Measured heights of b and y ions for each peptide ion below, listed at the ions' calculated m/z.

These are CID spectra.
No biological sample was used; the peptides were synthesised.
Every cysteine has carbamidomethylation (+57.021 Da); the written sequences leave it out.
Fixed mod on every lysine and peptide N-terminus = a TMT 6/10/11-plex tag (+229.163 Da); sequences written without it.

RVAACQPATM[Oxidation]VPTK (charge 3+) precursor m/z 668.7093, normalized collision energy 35
287.692 9 y3^2
376.276 9 y1
458.255 4 b6^2
477.323 7 y2
506.782 2 b7^2
542.300 16 b8^2
545.312 9 y8^2
556.377 4 b3
574.376 100 y3
592.824 27 b9^2
627.414 7 b4
673.445 2 y4
715.876 93 b11^2
820.480 4 y5
915.503 9 b6
921.528 2 y6
1083.593 2 b8
1184.641 2 b9

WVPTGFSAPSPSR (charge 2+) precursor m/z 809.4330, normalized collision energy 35
359.204 2 y3
416.250 38 b1
515.318 42 b2
543.289 6 y5
601.812 1 y12^2
614.326 1 y6
701.358 3 y7
713.418 3 b4
770.440 4 b5
848.426 2 y8
905.448 4 y9
917.508 3 b6
1004.540 4 b7
1006.495 3 y10
1075.577 8 b8
1103.548 100 y11
1202.616 20 y12
1259.662 4 b10
1443.747 2 b12

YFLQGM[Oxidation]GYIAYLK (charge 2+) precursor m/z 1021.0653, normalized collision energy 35
376.276 45 y1
393.234 18 b1
489.360 72 y2
540.302 22 b2
652.423 32 y3
653.386 79 b3
723.460 66 y4
781.445 79 b4
836.544 29 y5
838.466 17 b5
985.501 100 b6
999.608 100 y6
1056.629 55 y7
1203.665 31 y8
1205.586 17 b8
1260.686 16 y9
1318.670 36 b9
1389.707 23 b10
1501.829 16 y11
1648.897 18 y12
1665.855 14 b12

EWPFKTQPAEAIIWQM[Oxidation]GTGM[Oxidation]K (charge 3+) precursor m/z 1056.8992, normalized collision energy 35
359.213 4 b1
376.276 10 y1
443.222 1 y6^2
523.311 2 y2
545.292 7 b2
573.839 4 b5^2
580.333 7 y3
600.291 5 y8^2
624.363 4 b6^2
656.833 4 y9^2
681.380 5 y4
688.392 23 b7^2
713.375 2 y10^2
738.402 15 y5
772.437 7 b9^2
789.413 3 b4
813.415 6 y12^2
836.959 29 b10^2
848.934 1 y13^2
872.477 26 b11^2
885.437 14 y6
897.460 4 y14^2
929.019 100 b12^2
961.489 2 y15^2
985.561 42 b13^2
1012.013 3 y16^2
1013.496 15 y7
1078.601 18 b14^2
1142.630 37 b15^2
1146.671 2 b5
1199.575 23 y8
1216.148 10 b16^2
1244.659 6 b17^2
1247.719 3 b6
1264.176 3 y18^2
1295.182 4 b18^2
1312.659 20 y9
1323.693 5 b19^2
1375.777 11 b7
1397.211 10 b20^2
1405.742 7 y20^2
1425.743 4 y10
1496.780 4 y11
1543.867 1 b9
1672.910 1 b10
1743.947 2 b11
1793.913 2 y14
1857.031 2 b12
1970.115 4 b13

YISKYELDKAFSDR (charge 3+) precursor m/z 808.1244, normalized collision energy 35
377.178 2 y3
393.234 4 b1
475.807 3 b4^2
476.774 22 y6^2
506.318 4 b2
524.246 2 y4
534.288 2 y7^2
557.339 3 b5^2
590.830 6 y8^2
593.350 1 b3
595.283 3 y5
621.860 9 b6^2
655.351 2 y9^2
678.402 2 b7^2
735.916 27 b8^2
736.883 6 y10^2
914.545 4 b9^2
915.512 3 y11^2
950.063 3 b10^2
950.608 6 b4
952.541 16 y6
959.028 9 y12^2
1015.570 10 y13^2
1023.598 4 b11^2
1067.114 2 b12^2
1067.568 4 y7
1113.671 1 b5
1124.627 100 b13^2
1180.652 2 y8
1242.714 4 b6
1355.797 1 b7
1470.824 15 b8
1472.758 3 y10